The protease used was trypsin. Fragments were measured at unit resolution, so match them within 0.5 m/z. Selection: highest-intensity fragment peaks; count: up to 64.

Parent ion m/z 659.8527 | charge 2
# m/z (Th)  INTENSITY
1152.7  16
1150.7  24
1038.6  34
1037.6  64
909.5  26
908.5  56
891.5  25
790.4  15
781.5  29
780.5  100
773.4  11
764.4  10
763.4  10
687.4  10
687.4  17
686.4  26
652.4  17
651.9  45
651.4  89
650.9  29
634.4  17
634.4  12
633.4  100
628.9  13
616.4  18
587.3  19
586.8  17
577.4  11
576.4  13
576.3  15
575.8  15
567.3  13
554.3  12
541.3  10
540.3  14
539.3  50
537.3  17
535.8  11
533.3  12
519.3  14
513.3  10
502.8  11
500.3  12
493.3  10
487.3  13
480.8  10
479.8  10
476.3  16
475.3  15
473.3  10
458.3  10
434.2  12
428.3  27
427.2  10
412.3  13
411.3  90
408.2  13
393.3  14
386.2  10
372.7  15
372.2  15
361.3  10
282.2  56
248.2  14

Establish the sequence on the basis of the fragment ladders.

The precursor m/z of 659.8527 at charge 2+ translates to a neutral mass of 1317.691 Da.

y ions: C-terminus first, starting mass water plus a proton (19.018):
y2 248.2: +229.2 = a gap that fits D + N, or K/Q + T (order open)
y3 361.3: +113.1 = L/I
y4 475.3: +114.0 = N
y5 576.3: +101.0 = T
y6 633.4: +57.1 = G
y7 780.5: +147.1 = F
y8 908.5: +128.0 = K/Q
y9 1037.6: +129.1 = E
y10 1150.7: +113.1 = L/I
Spacing between the final y ion and MH+: 168.0 = a gap that fits A + P (order open)

We read the b series from the N-terminus, starting from a proton (1.007):
b? 282.2: +281.2 = a gap that this step does not resolve
b? 411.3: +129.1 = E
b? 539.3: +128.0 = K/Q
b? 686.4: +147.1 = F

The steps fix <gap 168.0>LE(K/Q)FGTNL<gap 229.2>, where a mass stands for residues that they leave open. Leu and Ile weigh the same, so both are written L.

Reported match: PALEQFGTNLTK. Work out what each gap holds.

168.0 Da is PA, whose residues add up to 168.090.
229.2 Da is TK, whose residues add up to 229.143.
Whole peptide: calculated 1317.693 Da, measured 1317.691.

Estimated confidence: 0.99
Peak identities:
y(2) 248.2
b(3) 282.2
y(3) 361.3
b(4)-H2O 393.3
b(4) 411.3
b(4)+i 412.3
y(4)-NH3 458.3
y(4) 475.3
y(9)²⁺ 519.3
b(5) 539.3
b(5)+i 540.3
y(10)²⁺ 575.8
y(5) 576.3
y(6)-NH3 616.4
y(6) 633.4
y(6)+i 634.4
precursor-H2O²⁺ 650.9
b(6) 686.4
y(7)-NH3 763.4
y(7) 780.5
y(7)+i 781.5
y(8)-NH3 891.5
y(8) 908.5
y(8)+i 909.5
y(9) 1037.6
y(9)+i 1038.6
y(10) 1150.7